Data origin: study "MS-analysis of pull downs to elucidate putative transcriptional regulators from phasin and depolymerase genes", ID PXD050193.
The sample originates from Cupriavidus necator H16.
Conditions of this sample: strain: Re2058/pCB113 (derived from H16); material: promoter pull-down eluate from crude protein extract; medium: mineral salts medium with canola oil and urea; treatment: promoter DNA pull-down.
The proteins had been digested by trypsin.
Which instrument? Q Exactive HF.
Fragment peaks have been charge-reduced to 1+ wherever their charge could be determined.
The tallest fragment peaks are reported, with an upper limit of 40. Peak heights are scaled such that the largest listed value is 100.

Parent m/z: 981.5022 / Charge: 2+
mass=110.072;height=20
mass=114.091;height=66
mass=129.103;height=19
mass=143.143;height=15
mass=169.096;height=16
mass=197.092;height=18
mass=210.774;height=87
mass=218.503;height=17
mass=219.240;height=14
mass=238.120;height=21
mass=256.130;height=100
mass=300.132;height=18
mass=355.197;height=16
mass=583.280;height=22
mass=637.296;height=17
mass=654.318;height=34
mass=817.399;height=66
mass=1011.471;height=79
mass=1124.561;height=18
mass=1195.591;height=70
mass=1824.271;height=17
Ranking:
  (ac)-VNVNGGAIAIGHPIGASGC(cam)R (prob. 40%)
Precursor neutral mass: 1960.990 Da
Annotation:
110.072 → immonium H
114.091 → a1
238.120 → b2-H2O
256.130 → b2
300.132 → NGGA internal
355.197 → b3
583.280 → b6
637.296 → b7-NH3
654.318 → b7
817.399 → y8
1011.471 → y10
1124.561 → y11
1195.591 → y12